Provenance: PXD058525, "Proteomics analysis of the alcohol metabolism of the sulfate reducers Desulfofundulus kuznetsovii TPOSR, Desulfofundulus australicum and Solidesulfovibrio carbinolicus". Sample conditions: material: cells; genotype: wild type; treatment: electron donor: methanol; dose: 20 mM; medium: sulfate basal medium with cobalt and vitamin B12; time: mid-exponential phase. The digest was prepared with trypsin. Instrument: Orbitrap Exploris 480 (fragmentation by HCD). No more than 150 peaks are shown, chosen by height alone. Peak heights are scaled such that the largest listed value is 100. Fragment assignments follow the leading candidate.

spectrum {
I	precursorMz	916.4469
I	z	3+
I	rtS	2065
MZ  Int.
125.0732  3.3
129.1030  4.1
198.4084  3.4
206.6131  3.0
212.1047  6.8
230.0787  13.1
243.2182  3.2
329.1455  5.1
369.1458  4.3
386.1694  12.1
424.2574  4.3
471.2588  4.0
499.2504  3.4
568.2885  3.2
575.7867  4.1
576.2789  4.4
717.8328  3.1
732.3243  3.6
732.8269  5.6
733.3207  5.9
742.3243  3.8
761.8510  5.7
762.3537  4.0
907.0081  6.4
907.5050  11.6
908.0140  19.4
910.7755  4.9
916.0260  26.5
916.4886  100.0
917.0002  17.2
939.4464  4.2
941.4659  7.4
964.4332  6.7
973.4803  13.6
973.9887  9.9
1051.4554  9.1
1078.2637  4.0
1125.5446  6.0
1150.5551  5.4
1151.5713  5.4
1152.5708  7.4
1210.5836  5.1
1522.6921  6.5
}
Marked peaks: [(964.43, "y7"), (1051.46, "y8 +S"), (1522.69, "y12"), (761.85, "y12(2+)"), (973.48, "y16(2+)"), (230.08, "b2 +DN"), (329.15, "b3 +V"), (386.17, "b4 +G"), (499.25, "b5 +I"), (369.15, "b4-NH3"), (471.26, "a5"), (910.78, "prec-NH3(3+)"), (424.26, "PIVN internal"), (762.35, "y12(2+) isotope"), (973.99, "y16(2+) isotope")]
First choice: DNVGISTDPIVNPNFISPHNFM(ox)M(ox)R - fairly high
Mods: oxidation on M22 and oxidation on M23; Matched intensity: 27%; Precursor neutral mass: 2746.319 Da; Residues the ladder does not order: D1-N2, S6-D8, P9-N12, P13-I16, P18-R24